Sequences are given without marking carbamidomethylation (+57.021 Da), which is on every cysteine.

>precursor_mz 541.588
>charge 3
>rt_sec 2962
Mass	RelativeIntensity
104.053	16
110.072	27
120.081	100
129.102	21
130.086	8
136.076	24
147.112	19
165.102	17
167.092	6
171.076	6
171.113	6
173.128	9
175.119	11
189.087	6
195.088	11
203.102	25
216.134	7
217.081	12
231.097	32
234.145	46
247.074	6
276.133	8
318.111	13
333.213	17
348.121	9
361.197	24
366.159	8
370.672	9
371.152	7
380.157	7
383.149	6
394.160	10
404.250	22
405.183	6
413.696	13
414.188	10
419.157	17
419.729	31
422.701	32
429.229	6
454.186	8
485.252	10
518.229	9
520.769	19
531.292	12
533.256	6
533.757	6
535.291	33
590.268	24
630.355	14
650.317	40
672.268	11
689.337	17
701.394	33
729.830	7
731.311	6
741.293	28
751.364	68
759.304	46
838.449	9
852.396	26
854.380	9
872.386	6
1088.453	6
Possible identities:
  FQGHSDSITDMAVSK (prob. 99%)
PTMs: none; Molecular formula: C68H107N19O25S; Matched intensity: 58%; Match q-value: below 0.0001; Observed mass: 1621.742 Da; Order not fixed by the main ion series: F1-Q2, G3-S5
Identified fragments: 104.053 immonium M | 110.072 immonium H | 120.081 immonium F | 129.102 y1-H2O | 130.086 y1-NH3 | 147.112 y1 | 167.092 internal GH-CO | 171.113 internal AV | 189.087 internal TD-CO | 195.088 internal GH | 216.134 y2-H2O | 217.081 internal TD | 234.145 y2 | 247.074 internal DM | 276.133 b2 | 318.111 internal DMA | 333.213 y3 | 348.121 internal TDM | 371.152 b7-H2O++ | 380.157 b7++ | 404.250 y4 | 419.157 internal TDMA | 533.757 y10++ | 535.291 y5 | 650.317 y6 | 672.268 b6 | 731.311 a7 | 741.293 b7-H2O | 751.364 y7 | 759.304 b7 | 854.380 b8-H2O | 872.386 b8 | 1088.453 b10

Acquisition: The specimen is from Marchantia polymorpha. Proteins were cut into peptides with trypsin. Mass spectrometer Q Exactive Plus, fragmentation HCD.